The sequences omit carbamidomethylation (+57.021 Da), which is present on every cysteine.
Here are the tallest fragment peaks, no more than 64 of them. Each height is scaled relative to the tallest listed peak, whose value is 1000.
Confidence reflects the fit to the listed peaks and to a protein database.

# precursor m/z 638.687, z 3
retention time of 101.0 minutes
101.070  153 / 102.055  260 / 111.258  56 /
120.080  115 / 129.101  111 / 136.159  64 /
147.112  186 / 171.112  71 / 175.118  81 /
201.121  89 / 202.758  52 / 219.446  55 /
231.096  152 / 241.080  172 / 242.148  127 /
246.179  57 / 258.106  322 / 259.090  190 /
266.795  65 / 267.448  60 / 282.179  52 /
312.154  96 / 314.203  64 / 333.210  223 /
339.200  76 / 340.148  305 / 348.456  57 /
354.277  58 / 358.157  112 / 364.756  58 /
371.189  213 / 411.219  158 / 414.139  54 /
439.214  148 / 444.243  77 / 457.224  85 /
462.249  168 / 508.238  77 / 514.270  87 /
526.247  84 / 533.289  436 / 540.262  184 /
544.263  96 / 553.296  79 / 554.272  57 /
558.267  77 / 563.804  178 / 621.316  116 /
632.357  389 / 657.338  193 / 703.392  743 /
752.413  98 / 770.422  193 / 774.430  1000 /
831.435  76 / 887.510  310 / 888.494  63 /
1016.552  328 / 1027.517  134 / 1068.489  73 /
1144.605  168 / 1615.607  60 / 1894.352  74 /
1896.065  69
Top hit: EEVVSLIQELAAVAESVK
Match confidence: 99%
Modifications: none
Elemental formula: C84H144N20O30
Theoretical neutral mass: 1913.0357 Da
Bond coverage: 16 of 17
Observed mass: 1913.039 Da
Fragment annotation:
101.070 → Imm-Q
102.055 → a_1+
129.101 → y_1-H2O+
147.112 → y_1+
171.112 → internal-AV
201.121 → internal-SL
231.096 → a_2+
241.080 → b_2-H2O+
242.148 → internal-IQ
246.179 → y_2+
258.106 → internal-QE
259.090 → b_2+
314.203 → internal-SLI
333.210 → y_3+
340.148 → b_3-H2O+
358.157 → b_3+
371.189 → internal-IQE
439.214 → b_4-H2O+
444.243 → y_4-H2O+
457.224 → b_4+
462.249 → y_4+
526.247 → b_5-H2O+
533.289 → y_5+
544.263 → b_5+
563.804 → y_11-H2O++
632.357 → y_6+
657.338 → b_6+
703.392 → y_7+
752.413 → b_7-H2O+
770.422 → b_7+
774.430 → y_8+
887.510 → y_9+
1016.552 → y_10+
1027.517 → b_9+
1144.605 → y_11+

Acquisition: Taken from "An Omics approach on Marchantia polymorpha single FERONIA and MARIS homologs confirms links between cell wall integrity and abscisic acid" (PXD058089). The sample is from Marchantia polymorpha. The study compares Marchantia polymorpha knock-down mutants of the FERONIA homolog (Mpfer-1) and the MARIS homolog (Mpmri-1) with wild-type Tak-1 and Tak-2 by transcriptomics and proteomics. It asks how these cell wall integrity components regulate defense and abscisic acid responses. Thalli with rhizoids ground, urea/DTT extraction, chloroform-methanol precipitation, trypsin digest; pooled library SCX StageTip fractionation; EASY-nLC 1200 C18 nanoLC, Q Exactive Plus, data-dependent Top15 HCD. The proteins had been digested by trypsin. Which instrument and fragmentation? Q Exactive Plus and HCD.